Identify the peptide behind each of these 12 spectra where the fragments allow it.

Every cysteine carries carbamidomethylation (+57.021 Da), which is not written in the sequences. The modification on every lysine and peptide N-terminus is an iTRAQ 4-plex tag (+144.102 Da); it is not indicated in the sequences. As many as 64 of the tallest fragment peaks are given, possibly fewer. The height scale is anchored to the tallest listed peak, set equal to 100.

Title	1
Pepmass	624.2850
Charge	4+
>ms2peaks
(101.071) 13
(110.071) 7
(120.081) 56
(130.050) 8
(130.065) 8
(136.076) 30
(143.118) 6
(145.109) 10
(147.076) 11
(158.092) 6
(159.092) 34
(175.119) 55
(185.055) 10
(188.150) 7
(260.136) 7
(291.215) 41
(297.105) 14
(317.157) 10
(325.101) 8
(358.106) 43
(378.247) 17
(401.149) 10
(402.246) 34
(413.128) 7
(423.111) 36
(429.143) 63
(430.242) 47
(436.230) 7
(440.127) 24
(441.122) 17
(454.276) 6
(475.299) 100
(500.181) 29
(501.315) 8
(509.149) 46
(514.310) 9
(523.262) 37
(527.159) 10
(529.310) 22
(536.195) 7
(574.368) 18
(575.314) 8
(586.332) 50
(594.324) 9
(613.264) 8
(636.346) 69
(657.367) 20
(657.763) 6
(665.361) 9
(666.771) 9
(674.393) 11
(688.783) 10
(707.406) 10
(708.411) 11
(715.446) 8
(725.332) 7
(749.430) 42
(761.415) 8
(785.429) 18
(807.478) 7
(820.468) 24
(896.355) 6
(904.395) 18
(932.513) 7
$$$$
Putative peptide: DGLVGAQFWSAYIPCQTQDR and a calcium ion in place of two protons (+37.947 Da), position not fixed by the fragments
Match confidence: high, 90%
Taxon: Mus musculus
Explained peaks:
- imm F, 120.08
- y1, 175.12
- b5, 586.33
- b3, 430.24
- a3, 402.25
- imm W, 159.09
- imm Y, 136.08
- b4, 529.31
- b6, 657.37
- b7, 785.43
- imm Q, 101.07
- b2, 317.16
- intact tag, 145.11
- y11(2+), 688.78
- a4, 501.32
- b1, 260.14
- y1-NH3, 158.09

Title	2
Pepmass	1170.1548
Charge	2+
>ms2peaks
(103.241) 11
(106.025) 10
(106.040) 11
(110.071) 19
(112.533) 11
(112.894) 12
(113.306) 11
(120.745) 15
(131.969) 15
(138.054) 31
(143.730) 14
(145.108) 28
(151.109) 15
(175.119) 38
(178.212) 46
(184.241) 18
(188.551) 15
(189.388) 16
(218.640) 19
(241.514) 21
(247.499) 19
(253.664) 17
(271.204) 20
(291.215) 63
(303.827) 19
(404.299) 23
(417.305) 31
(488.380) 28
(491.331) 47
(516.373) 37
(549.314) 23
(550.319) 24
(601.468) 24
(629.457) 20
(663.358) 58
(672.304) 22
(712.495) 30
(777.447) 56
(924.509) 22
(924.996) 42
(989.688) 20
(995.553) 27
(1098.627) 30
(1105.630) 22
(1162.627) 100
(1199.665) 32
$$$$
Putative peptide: KVITAFNDGLNHLDSLK plus a sodium ion in place of a proton (+21.982 Da), site not determined
Match confidence: high, 90%
Explained peaks:
- y9, 1162.63
- y1, 291.22
- y3, 491.33
- b14(2+), 925.00
- b2, 516.37
- b1, 417.31
- b4-H2O, 712.50
- a2, 488.38
- intact tag, 145.11
- a3, 601.47
- y2, 404.30
- y8, 1105.63
- b3, 629.46
- imm H, 110.07

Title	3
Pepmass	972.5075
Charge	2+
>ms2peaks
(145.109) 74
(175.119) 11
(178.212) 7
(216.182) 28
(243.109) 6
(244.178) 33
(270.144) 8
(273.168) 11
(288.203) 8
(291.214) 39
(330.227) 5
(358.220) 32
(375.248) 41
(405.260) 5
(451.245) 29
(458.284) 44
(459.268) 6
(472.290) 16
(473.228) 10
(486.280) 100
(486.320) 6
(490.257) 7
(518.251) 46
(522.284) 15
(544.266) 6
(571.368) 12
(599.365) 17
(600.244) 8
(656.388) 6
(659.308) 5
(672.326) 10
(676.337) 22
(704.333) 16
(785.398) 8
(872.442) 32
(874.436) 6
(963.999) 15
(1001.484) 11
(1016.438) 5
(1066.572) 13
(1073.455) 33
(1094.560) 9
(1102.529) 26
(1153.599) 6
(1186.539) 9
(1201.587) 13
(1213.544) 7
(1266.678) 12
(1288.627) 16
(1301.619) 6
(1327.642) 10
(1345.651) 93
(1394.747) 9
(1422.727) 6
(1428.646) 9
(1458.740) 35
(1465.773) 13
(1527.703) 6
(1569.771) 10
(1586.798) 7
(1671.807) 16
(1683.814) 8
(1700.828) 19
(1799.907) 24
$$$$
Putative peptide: VNQIGSVTESLQACK and a sodium ion in place of a proton (+21.982 Da), position not fixed by the fragments
Match confidence: low, 45%
Next best: VNQIGSVTESIQACK with a sodium ion in place of a proton (+21.982 Da); the site is not settled (low, 45%)
These differ only by I and L, which have the same mass.
Explained peaks, taking the likeliest candidate:
- b3, 486.28
- y11, 1345.65
- intact tag, 145.11
- a3, 458.28
- y1, 291.21
- y12, 1458.74
- b1, 244.18
- b2, 358.22
- y2, 451.25
- a1, 216.18
- y8, 1102.53
- y14, 1700.83
- b4, 599.37
- y10, 1288.63
- y3, 522.28
- precursor-NH3(2+), 964.00
- y9, 1201.59
- a4, 571.37
- y7, 1001.48
- y13-NH3, 1569.77
- y11-H2O, 1327.64
- a12, 1394.75
- b9, 1094.56
- y14-NH3, 1683.81
- y13-NH3(2+), 785.40
- y13, 1586.80
- b5, 656.39
- internal-NQ, 243.11
- b12, 1422.73
- a2, 330.23

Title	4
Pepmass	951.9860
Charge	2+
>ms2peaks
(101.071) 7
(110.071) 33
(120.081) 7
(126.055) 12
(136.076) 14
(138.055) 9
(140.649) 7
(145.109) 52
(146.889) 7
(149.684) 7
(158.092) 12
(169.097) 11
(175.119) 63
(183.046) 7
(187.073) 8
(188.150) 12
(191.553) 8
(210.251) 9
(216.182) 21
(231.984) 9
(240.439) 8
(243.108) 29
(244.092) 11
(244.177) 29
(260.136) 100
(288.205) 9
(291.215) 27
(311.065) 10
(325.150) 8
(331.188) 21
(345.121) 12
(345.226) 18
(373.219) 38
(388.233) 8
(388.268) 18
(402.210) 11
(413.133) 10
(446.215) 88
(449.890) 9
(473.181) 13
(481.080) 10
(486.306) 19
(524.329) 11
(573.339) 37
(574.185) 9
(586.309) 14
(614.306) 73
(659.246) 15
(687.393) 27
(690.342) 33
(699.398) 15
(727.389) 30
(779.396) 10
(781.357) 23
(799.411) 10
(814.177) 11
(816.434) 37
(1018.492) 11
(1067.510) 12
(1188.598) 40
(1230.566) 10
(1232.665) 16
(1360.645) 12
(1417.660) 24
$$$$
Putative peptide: DILGGN(deam)GISDEYHVIR
Match confidence: high, 90%
PTMs: deamidation on N6
Backbone bonds with an ion: 11 of 15
Taxon: Mus musculus
Explained peaks:
- b1, 260.14
- y1, 175.12
- intact tag, 145.11
- y10, 1188.60
- b2, 373.22
- y6, 816.43
- imm H, 110.07
- y5, 687.39
- y13, 1417.66
- b3, 486.31
- a2, 345.23
- imm Y, 136.08
- y1-NH3, 158.09
- y12, 1360.65
- y4, 524.33
- y8, 1018.49
- y6-NH3, 799.41
- y2, 288.21

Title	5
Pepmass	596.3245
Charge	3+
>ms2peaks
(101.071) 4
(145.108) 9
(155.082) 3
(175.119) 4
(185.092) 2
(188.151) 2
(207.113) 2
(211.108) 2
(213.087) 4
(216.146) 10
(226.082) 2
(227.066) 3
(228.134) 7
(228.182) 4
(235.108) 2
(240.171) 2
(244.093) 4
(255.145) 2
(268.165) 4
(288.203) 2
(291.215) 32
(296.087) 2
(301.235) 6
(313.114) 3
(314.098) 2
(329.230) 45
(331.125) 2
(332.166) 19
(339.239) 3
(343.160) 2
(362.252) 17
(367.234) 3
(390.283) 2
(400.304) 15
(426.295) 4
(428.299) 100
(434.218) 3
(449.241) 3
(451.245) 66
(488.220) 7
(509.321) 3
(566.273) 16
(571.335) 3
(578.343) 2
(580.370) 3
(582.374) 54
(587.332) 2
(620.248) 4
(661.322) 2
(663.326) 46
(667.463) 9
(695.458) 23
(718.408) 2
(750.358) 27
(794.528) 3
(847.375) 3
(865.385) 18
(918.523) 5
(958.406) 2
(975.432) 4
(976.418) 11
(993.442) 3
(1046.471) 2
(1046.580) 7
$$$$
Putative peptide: AIVPGIVQN(deam)SPDCK
Match confidence: very high, 99%
PTMs: deamidation on N9
Backbone bonds with an ion: 12 of 13
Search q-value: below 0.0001
Taxon: Mus musculus
Explained peaks:
- b3, 428.30
- y2, 451.25
- b5, 582.37
- y4, 663.33
- b2, 329.23
- y1, 291.22
- y5, 750.36
- b6, 695.46
- y4(2+), 332.17
- y6, 865.39
- y3, 566.27
- a3, 400.30
- y7-NH3, 976.42
- b1, 216.15
- a6, 667.46
- intact tag, 145.11
- y7-H2O(2+), 488.22
- internal-VQ, 228.13
- a2, 301.24
- internal-PGI, 268.17
- internal-PD, 213.09
- y7-H2O, 975.43
- imm Q, 101.07
- internal-QN(deam), 244.09
- internal-QN(deam)S-H2O, 313.11
- b7, 794.53
- internal-PG, 155.08
- internal-IVPG, 367.23
- y6-H2O, 847.38
- y7, 993.44
- y2-NH3, 434.22
- internal-SP, 185.09
- internal-QN(deam)S, 331.13
- a1, 188.15
- internal-VQN(deam), 343.16

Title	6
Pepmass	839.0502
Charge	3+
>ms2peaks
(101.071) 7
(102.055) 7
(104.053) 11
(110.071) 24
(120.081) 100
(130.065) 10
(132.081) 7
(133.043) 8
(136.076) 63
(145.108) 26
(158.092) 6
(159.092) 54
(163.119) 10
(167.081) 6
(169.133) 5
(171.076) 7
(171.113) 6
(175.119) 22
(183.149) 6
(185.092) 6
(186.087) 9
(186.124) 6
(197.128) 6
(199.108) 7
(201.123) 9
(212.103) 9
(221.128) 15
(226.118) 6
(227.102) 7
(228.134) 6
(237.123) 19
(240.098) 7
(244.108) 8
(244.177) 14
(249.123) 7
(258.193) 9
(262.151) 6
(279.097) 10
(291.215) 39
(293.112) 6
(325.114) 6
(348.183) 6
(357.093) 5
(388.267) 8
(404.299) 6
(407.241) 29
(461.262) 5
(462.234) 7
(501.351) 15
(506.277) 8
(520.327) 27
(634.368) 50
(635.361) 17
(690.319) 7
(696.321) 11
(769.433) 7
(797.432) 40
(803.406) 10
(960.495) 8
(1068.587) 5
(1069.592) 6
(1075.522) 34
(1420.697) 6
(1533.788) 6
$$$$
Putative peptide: VYINYYDMNAANVGWN(deam)GSTFA
Match confidence: moderate, 75%
Next best: VYINYYDMNAAN(deam)VGWNGSTFA (very low, 10%)
Taxon: Mus musculus
Explained peaks, taking the likeliest candidate:
- imm F, 120.08
- imm Y, 136.08
- imm W, 159.09
- b4, 634.37
- b5, 797.43
- b7, 1075.52
- b2, 407.24
- b3, 520.33
- intact tag, 145.11
- y2, 237.12
- internal-TF-CO, 221.13
- b1, 244.18
- imm M, 104.05
- internal-YD, 279.10
- internal-NA, 186.09
- b6, 960.50
- internal-GW, 244.11
- a5, 769.43
- internal-TF, 249.12
- internal-NA-CO, 158.09
- internal-IN, 228.13

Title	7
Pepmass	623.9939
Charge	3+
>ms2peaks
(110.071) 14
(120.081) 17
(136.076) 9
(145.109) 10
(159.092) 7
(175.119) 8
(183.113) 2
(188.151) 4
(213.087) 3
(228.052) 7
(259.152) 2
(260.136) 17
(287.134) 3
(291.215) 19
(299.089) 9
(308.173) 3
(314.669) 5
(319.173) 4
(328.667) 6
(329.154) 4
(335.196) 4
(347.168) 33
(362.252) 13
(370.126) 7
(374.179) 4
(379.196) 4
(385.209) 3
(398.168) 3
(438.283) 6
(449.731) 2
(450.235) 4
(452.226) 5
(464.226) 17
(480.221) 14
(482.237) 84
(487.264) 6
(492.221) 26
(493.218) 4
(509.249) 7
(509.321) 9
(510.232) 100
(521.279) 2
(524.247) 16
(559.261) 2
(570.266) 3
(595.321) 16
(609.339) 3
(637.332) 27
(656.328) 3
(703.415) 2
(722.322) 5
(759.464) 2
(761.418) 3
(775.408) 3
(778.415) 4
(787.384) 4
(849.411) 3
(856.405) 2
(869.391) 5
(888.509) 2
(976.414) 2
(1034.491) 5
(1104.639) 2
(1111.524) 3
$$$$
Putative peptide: NN(deam)GAGYFLEHLAFK
Match confidence: low, 60%
Next best: N(deam)NGAGYFLEHLAFK (very low, 35%)
The doubt is over which residue is modified.
Taxon: Mus musculus
Explained peaks, taking the likeliest candidate:
- y1, 291.22
- imm F, 120.08
- imm H, 110.07
- intact tag, 145.11
- imm Y, 136.08
- y3, 509.32
- y2, 438.28
- b6, 722.32
- b7, 869.39
- b2, 374.18
- b9, 1111.52
- b5, 559.26
- y5, 759.46
- y6, 888.51
- b1, 259.15

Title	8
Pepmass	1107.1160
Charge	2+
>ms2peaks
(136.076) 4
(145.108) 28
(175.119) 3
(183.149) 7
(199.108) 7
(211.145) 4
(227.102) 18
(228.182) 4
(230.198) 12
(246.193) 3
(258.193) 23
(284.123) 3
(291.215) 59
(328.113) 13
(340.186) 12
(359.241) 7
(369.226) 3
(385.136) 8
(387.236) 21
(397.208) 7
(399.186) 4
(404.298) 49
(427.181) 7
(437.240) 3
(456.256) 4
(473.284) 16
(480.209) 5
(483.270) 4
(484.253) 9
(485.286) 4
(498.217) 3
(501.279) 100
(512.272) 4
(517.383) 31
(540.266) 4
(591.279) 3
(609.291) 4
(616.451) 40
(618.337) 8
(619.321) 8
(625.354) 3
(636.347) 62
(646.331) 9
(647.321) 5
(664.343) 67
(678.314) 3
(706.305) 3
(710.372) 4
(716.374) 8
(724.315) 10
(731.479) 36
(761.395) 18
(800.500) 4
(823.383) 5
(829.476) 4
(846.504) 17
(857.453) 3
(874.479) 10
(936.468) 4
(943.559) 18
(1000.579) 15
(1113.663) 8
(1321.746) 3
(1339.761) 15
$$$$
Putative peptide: LENYPIPELGPN(deam)DVLLK
Match confidence: very high, 99%
PTMs: deamidation on N12
Backbone bonds with an ion: 15 of 16
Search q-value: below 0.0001
Taxon: Mus musculus
Explained peaks:
- b3, 501.28
- b4, 664.34
- a4, 636.35
- y1, 291.22
- y2, 404.30
- y4, 616.45
- y5, 731.48
- y3, 517.38
- intact tag, 145.11
- b1, 258.19
- b2, 387.24
- y7, 943.56
- internal-PE, 227.10
- b5, 761.40
- y6, 846.50
- a3, 473.28
- y11, 1339.76
- y8, 1000.58
- internal-PN(deam)D, 328.11
- a1, 230.20
- internal-IPE, 340.19
- b6, 874.48
- b3-NH3, 484.25
- b4-H2O, 646.33
- y9, 1113.66
- internal-GPN(deam)D, 385.14
- internal-PN(deam)DV, 427.18
- internal-PI-CO, 183.15
- internal-PELG, 397.21
- a2, 359.24
- internal-PE-CO, 199.11
- b4-NH3, 647.32
- imm Y, 136.08
- y6-NH3, 829.48
- internal-PN(deam)DVL, 540.27
- internal-PI, 211.15
- internal-PELGPN(deam), 609.29
- b3-H2O, 483.27
- y11-H2O, 1321.75
- b2-H2O, 369.23
- internal-PIPE, 437.24
- b6-NH3, 857.45

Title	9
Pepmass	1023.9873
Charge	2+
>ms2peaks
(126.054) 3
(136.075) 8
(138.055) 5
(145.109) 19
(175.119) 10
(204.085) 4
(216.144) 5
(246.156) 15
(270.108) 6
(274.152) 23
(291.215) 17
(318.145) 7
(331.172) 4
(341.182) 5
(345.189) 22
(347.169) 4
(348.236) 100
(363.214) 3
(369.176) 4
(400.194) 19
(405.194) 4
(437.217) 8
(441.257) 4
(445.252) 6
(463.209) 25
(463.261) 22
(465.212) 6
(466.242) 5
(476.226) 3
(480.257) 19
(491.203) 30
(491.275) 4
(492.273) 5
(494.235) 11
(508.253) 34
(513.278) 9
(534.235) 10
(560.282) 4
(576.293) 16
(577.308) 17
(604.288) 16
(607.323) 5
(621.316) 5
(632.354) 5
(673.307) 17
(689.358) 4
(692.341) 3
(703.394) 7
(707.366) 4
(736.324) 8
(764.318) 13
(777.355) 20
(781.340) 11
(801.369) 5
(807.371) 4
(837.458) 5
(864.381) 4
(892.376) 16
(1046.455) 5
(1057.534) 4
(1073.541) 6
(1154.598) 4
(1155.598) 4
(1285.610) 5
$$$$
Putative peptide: EGCLCQPGYFLNN(deam)GK via the M+1 peak
Match confidence: high, 90%
PTMs: deamidation on N13
Backbone bonds with an ion: 13 of 14
Explained peaks:
- y2, 348.24
- b3, 491.20
- a3, 463.21
- b1, 274.15
- y3, 463.26
- intact tag, 145.11
- y4, 577.31
- y1, 291.22
- b4, 604.29
- a4, 576.29
- b6, 892.38
- a1, 246.16
- b5, 764.32
- a5, 736.32
- imm Y, 136.08
- internal-PGY, 318.15
- y3-H2O, 445.25
- internal-PGYF, 465.21
- b8, 1046.46
- y6, 837.46
- y4-NH3, 560.28
- a6, 864.38
- b2, 331.17
- y9 isotope, 1155.60
- y9, 1154.60
- y8, 1057.53
- internal-PGYFLN, 692.34

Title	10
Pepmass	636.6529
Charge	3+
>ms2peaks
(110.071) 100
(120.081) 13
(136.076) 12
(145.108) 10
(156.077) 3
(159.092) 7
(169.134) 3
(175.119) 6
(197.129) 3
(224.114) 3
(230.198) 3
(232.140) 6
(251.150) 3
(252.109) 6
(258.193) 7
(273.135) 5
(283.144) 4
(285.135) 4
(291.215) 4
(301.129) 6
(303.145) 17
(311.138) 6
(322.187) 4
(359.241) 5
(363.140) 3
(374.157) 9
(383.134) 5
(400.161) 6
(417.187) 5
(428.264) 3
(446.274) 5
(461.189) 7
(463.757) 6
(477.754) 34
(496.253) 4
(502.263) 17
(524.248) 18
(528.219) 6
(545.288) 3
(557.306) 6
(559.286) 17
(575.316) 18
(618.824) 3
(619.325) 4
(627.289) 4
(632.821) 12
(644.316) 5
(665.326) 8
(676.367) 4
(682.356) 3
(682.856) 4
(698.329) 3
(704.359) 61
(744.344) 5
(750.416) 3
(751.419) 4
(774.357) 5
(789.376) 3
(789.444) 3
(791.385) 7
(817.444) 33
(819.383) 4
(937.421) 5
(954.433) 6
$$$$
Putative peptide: ITSEELHYFVQNHF
Match confidence: very high, 99%
PTMs: only the fixed ones
Backbone bonds with an ion: 12 of 13
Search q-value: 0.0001
Taxon: Mus musculus
Explained peaks:
- imm H, 110.07
- b5, 704.36
- b7(2+), 477.75
- b6, 817.44
- b4, 575.32
- b8(2+), 559.29
- y2, 303.15
- imm F, 120.08
- imm Y, 136.08
- b9(2+), 632.82
- intact tag, 145.11
- b1, 258.19
- y6, 791.39
- y4-NH3, 528.22
- y3-NH3, 400.16
- internal-NH, 252.11
- b4-H2O, 557.31
- internal-YF, 311.14
- internal-HY, 301.13
- b2, 359.24
- y3, 417.19
- y5, 644.32
- y7-NH3, 937.42
- y6-NH3, 774.36
- internal-HY-CO, 273.14
- b3, 446.27
- a5, 676.37
- internal-YF-CO, 283.14
- y5-NH3, 627.29
- b10(2+) isotope, 682.86
- y2-H2O, 285.14
- b3-H2O, 428.26
- b10(2+), 682.36
- a6, 789.44
- internal-LH, 251.15
- internal-NH-CO, 224.11
- a1, 230.20

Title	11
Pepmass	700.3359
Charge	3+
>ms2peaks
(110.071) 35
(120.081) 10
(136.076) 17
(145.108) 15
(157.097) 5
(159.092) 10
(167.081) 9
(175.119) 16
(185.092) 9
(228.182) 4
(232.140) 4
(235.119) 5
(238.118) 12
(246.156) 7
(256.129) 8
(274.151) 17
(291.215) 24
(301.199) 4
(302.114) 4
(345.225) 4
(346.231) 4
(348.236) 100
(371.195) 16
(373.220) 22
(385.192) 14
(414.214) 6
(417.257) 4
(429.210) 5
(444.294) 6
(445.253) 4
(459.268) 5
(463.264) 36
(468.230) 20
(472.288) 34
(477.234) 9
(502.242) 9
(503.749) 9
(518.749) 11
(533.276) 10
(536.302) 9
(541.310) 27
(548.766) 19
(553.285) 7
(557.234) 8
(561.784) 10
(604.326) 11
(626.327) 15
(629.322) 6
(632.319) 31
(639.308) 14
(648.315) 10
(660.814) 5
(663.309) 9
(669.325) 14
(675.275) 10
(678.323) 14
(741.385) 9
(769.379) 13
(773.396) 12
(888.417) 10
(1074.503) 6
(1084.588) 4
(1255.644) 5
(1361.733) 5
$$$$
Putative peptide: EVVCHPSAWDFYN(deam)GK via the M+1 peak
Match confidence: high, 90%
PTMs: deamidation on N13
Backbone bonds with an ion: 13 of 14
Taxon: Mus musculus
Explained peaks:
- y2, 348.24
- y3, 463.26
- imm H, 110.07
- b3, 472.29
- b4, 632.32
- y1, 291.22
- b2, 373.22
- b7-H2O(2+), 468.23
- imm Y, 136.08
- b1, 274.15
- intact tag, 145.11
- y4, 626.33
- b5(2+), 385.19
- b5, 769.38
- y5, 773.40
- internal-PSA-H2O, 238.12
- a4, 604.33
- y6, 888.42
- imm W, 159.09
- imm F, 120.08
- b7(2+), 477.23
- internal-PS-H2O, 167.08
- internal-PS, 185.09
- b8-H2O(2+), 503.75
- b10(2+), 663.31
- a5, 741.39
- internal-PSA, 256.13
- internal-PSAWD, 557.23
- a1, 246.16
- a3, 444.29
- y7, 1074.50
- internal-PS-CO, 157.10
- internal-HP, 235.12
- y3-H2O, 445.25
- internal-WD, 302.11
- a2, 345.23

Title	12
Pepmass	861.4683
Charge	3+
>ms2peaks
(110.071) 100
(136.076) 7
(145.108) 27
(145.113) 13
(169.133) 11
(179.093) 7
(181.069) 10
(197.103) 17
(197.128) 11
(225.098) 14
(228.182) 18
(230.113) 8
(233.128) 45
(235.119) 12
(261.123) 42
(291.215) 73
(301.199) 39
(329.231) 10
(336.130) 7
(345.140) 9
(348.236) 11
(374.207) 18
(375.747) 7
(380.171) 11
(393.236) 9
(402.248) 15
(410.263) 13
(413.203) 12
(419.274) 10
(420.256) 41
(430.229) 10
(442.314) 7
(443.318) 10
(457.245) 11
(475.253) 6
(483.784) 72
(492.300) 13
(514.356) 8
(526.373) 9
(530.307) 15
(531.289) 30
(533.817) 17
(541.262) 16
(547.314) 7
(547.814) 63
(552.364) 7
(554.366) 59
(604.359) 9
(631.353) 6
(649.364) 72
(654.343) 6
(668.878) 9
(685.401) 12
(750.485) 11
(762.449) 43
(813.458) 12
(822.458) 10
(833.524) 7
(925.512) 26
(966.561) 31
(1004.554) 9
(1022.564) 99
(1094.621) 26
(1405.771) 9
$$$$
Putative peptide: HKPVTN(deam)QIESHPYLTQEK
Match confidence: very high, 99%
PTMs: deamidation on N6
Backbone bonds with an ion: 12 of 17
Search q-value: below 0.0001
Taxon: Mus musculus
Explained peaks:
- imm H, 110.07
- y7, 1022.56
- y1, 291.22
- y4, 649.36
- b6(2+), 483.78
- b7(2+), 547.81
- b2, 554.37
- internal-PY-CO, 233.13
- y5, 762.45
- internal-PY, 261.12
- y2, 420.26
- b6, 966.56
- y3-NH3, 531.29
- intact tag, 145.11
- b7, 1094.62
- y6, 925.51
- internal-PYL, 374.21
- internal-SH-CO, 197.10
- internal-PVTN(deam)Q, 541.26
- y2-H2O, 402.25
- y3-H2O, 530.31
- internal-SH, 225.10
- internal-PVTN(deam), 413.20
- internal-HP, 235.12
- b4, 750.49
- internal-PV-CO, 169.13
- internal-PV, 197.13
- internal-TN(deam)Q, 345.14
- b8(2+), 604.36
- b9(2+), 668.88
- a2, 526.37
- y7-H2O, 1004.55
- b10-H2O, 1405.77
- internal-TQ, 230.11
- imm Y, 136.08
- b4(2+), 375.75
- b5-H2O, 833.52
- internal-PVTN(deam)QI, 654.34
- y4-H2O, 631.35
- internal-PYLT, 475.25

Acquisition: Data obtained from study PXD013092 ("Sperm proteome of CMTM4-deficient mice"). The sample was taken from Mus musculus. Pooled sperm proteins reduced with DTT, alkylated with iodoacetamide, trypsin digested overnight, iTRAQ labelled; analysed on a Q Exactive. Recorded for this sample: material: sperm; itraq mix: Cmtm4 knockout and wild type. Proteins were proteolysed with trypsin. The instrument used was Q Exactive.